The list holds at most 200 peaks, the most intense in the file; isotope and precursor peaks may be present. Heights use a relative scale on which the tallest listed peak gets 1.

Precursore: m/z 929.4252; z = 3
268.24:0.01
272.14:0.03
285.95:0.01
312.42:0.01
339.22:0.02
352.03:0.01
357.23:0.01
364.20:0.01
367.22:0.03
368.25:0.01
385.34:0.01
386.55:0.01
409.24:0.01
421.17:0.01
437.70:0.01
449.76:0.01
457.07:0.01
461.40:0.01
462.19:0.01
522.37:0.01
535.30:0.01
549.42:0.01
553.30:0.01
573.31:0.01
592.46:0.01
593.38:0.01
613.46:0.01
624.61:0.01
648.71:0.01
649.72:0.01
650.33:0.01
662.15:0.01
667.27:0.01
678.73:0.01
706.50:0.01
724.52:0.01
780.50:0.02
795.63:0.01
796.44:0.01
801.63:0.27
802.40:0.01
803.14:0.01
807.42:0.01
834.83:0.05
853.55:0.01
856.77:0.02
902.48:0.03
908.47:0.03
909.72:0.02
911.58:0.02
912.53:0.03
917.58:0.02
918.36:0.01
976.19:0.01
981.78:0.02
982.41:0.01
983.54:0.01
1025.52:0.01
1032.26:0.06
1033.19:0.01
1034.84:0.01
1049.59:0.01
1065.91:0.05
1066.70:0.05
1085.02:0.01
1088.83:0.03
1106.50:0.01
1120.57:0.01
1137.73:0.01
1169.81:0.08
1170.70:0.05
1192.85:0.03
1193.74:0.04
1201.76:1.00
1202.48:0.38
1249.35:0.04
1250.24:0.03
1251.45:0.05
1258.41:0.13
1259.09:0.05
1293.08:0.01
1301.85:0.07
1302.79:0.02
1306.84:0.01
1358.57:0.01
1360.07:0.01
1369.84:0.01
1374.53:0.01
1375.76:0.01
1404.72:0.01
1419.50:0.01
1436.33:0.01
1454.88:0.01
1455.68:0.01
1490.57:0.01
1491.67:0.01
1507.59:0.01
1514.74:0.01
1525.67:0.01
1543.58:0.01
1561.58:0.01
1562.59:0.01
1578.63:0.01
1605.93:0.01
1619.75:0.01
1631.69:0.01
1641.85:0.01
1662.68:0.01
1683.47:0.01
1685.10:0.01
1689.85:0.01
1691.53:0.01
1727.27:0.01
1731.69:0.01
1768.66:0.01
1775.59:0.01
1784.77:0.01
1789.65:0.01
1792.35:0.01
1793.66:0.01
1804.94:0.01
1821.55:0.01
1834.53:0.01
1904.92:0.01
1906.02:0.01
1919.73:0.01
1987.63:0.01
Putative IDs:
1) ALTVPELTQQMFDSKNM(+15.99)M(+15.99)AAC(+57.02)DPR (tentative)
2) ALTVPELTQQM(+15.99)FDSKNM(+15.99)MAAC(+57.02)DPR (speculative)
3) ALTVPELTQQM(+15.99)FDSKNMM(+15.99)AAC(+57.02)DPR (speculative)
Precursor neutral mass: 2785.254 Da
What each peak is under the best match: 272.14 [y2], 917.58 [y15++], 981.78 [y16++], 1032.26 [y17++], 1088.83 [y18++], 1201.76 [y20++], 801.63 [y20+++], 1251.45 [y21++], 1301.85 [y22++], 902.48 [b16++], 1258.41 [b22++], 908.47 [y15-H2O++], 367.22 [b4-H2O], 368.25 [b4-H2O isotope]

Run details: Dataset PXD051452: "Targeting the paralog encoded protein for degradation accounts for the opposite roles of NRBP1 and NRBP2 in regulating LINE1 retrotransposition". The sample was prepared from Homo sapiens. Sample details: strain: MCF-7; material: cells; extract: immunoprecipitate, in-gel trypsin digest. Proteins were proteolysed with trypsin. Fragment tolerance: 0.5 m/z.